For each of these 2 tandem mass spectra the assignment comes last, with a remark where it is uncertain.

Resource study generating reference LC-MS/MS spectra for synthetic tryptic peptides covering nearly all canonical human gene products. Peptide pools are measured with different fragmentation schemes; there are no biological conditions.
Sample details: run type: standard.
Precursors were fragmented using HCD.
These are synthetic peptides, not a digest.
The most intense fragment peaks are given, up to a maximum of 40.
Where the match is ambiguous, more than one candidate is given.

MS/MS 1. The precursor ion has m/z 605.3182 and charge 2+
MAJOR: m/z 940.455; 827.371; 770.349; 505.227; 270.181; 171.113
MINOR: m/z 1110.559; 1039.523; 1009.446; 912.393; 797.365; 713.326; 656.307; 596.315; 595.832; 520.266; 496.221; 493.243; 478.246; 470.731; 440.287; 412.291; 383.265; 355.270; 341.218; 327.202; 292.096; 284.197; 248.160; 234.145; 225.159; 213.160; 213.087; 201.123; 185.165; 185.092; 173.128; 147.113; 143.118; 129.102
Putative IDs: {"VAVIGGGYC[+57.0215]VSK": "secure"}
Formula: C53H88N14O16S
Observed mass: 1208.622 Da
Order not fixed by the main ion series: C9-V10
Peak annotations: 147.113 [y1], 234.145 [y2], 493.243 [y4], 656.307 [y5], 713.326 [y6], 770.349 [y7], 827.371 [y8], 940.455 [y9], 470.731 [y9++], 1039.523 [y10], 520.266 [y10++], 1110.559 [y11], 171.113 [b2], 270.181 [b3], 383.265 [b4], 440.287 [b5], 129.102 [y1-H2O], 143.118 [a2], 355.270 [a4], 412.291 [a5], 596.315 [prec-H2O++], 185.165 [int. VI-CO], 213.160 [int. VI], 284.197 [int. AVI], 327.202 [int. VIGG], 341.218 [int. AVIG]

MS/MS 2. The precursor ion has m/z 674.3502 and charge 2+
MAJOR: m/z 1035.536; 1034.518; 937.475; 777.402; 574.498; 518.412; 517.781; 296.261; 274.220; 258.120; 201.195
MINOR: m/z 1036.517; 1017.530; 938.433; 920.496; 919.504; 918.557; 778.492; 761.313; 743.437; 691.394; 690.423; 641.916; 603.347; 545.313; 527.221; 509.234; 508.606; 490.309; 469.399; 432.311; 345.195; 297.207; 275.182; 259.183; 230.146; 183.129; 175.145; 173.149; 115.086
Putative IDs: {"LSIPC[+57.0215]SSITDVR": "uncertain"}
Observed mass: 1346.686 Da
Peak annotations: 603.347 [y5], 777.402 [y7], 509.234 [y9-NH3++]